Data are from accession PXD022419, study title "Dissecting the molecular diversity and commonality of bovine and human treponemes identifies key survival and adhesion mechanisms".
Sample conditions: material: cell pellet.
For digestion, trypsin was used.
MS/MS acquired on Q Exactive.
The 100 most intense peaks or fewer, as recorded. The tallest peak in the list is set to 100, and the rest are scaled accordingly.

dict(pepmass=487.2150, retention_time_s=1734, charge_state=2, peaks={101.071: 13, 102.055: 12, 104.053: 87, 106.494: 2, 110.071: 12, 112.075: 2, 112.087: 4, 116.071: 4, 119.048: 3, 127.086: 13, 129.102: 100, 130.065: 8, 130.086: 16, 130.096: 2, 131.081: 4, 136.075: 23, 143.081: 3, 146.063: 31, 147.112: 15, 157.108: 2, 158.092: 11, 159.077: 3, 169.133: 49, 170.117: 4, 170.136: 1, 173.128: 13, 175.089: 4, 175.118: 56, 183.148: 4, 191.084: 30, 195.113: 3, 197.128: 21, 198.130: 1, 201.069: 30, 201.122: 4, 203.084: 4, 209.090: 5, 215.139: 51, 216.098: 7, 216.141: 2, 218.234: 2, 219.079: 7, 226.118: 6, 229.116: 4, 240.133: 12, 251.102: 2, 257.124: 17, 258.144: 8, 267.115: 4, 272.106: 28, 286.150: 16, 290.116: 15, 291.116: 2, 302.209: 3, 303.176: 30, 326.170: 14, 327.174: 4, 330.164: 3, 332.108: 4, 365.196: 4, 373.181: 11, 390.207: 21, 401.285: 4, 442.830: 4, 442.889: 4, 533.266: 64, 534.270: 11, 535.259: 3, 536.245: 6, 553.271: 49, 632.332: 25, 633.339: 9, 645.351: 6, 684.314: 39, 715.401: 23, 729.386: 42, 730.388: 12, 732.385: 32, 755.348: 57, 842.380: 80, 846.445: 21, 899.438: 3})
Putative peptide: MSAM(ox)FSQR
Assignment confidence: very high, 99%
Mods: oxidation on M4
Calculated monoisotopic mass: 972.4157 Da
Mass error: -0.3 ppm
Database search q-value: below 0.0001
From protein: Flagellin (TPE_2046, S5ZW21)
Measured neutral mass: 972.415 Da
Peak annotations:
imm(Q): 101.071
imm(M): 104.053
imm(R-NH3): 112.087
y1-H2O: 157.108
y1-NH3: 158.092
y1: 175.118
a2: 191.084
b2-H2O: 201.069
b2: 219.079
b3-H2O: 272.106
y2-NH3: 286.150
b3: 290.116
y2: 303.176
y3-NH3: 373.181
y3: 390.207
y5: 684.314
y6: 755.348
y7: 842.380